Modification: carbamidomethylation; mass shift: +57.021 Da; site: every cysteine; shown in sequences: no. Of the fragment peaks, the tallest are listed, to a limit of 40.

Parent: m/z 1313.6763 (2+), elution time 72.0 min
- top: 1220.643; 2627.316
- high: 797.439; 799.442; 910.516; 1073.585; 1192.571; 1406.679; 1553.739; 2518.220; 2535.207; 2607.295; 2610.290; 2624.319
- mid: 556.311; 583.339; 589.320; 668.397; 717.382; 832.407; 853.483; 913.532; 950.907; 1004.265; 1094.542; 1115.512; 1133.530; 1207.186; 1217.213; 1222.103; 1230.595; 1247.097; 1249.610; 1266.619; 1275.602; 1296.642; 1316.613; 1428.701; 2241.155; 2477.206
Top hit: DVGIVALEIYFPSQYVDQAELEK [90%]
Monoisotopic mass: 2625.3214 Da | Precursor mass error: +6.3 ppm | Backbone bonds with an ion: 9 of 22 | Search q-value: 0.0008 | Source protein: Hydroxymethylglutaryl-CoA synthase, cytoplasmic (HMGCS1, Q01581) | Residues: 16-38 | Residues the ladder does not order: D1-L7, P12-Q14, Y15-V16, A19-K23
Annotation: 589.320 -> y5, 717.382 -> y6, 832.407 -> y7, 1094.542 -> y9, 1406.679 -> y12, 1553.739 -> y13, 668.397 -> b7, 797.439 -> b8, 910.516 -> b9, 1073.585 -> b10, 1220.643 -> b11

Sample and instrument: This sample is of Homo sapiens origin. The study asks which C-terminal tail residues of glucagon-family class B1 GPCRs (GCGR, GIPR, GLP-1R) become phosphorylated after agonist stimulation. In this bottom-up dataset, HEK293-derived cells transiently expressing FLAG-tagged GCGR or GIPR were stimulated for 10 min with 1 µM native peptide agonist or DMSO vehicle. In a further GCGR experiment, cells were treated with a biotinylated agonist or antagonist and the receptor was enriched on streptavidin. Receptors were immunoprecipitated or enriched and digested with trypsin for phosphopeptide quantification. The sample: strain: FreeStyle 293-F; material: cells; treatment: vehicle (DMSO); time: 10 min. Digestion protease: trypsin.